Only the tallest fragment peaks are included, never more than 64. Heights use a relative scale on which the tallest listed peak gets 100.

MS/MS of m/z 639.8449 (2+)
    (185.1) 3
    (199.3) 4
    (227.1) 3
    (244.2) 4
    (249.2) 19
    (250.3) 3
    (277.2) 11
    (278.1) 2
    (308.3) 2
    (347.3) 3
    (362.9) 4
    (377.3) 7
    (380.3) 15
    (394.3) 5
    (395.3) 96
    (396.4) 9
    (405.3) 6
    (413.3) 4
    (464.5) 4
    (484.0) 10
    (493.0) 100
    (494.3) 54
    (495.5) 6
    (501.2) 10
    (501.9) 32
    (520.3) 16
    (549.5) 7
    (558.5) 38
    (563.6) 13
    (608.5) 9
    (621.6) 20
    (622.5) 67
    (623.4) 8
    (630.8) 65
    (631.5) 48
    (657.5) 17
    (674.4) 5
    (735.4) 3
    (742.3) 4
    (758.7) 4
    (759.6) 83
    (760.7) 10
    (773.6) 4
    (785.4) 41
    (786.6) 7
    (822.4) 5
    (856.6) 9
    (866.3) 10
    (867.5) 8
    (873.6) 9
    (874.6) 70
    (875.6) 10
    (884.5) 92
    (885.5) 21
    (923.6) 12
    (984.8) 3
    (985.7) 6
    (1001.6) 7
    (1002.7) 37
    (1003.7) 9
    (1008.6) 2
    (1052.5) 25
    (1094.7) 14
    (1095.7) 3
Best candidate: YLQDHQVPIR(+10) (0.99)
Modifications: a heavy SILAC label on R10
Monoisotopic mass: 1277.6756 Da
Backbone bonds with an ion: 8 of 9
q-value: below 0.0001
Protein match: Aconitate hydratase A (acnA, P63433)
Organism: Staphylococcus aureus
Measured neutral mass: 1277.675 Da
Peak assignments: 185.1 (y1) | 249.2 (a2) | 277.2 (b2) | 380.3 (y6++) | 395.3 (y3) | 396.4 (y3 iso1) | 405.3 (b3) | 494.3 (y4) | 495.5 (y4 iso1) | 501.9 (y8++) | 520.3 (b4) | 549.5 (y9-H2O++) | 558.5 (y9++) | 622.5 (y5) | 623.4 (y5 iso1) | 630.8 (precursor-H2O++) | 657.5 (b5) | 759.6 (y6) | 760.7 (y6 iso1) | 785.4 (b6) | 874.6 (y7) | 875.6 (y7 iso1) | 884.5 (b7) | 885.5 (b7 iso1) | 985.7 (y8-NH3) | 1002.7 (y8) | 1003.7 (y8 iso1) | 1094.7 (b9) | 1095.7 (b9 iso1)

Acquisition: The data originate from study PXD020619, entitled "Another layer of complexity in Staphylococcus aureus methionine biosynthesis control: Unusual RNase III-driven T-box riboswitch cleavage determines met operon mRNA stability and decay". Biological source: Staphylococcus aureus subsp. aureus str. Newman. Recorded for this sample: strain: Newman; material: cells; medium: chemically defined medium without methionine; treatment: methionine addition after methionine deprivation; dose: 10 mM methionine. Proteins were digested with trypsin. Low-resolution MS/MS; allow 0.5 m/z on fragment masses.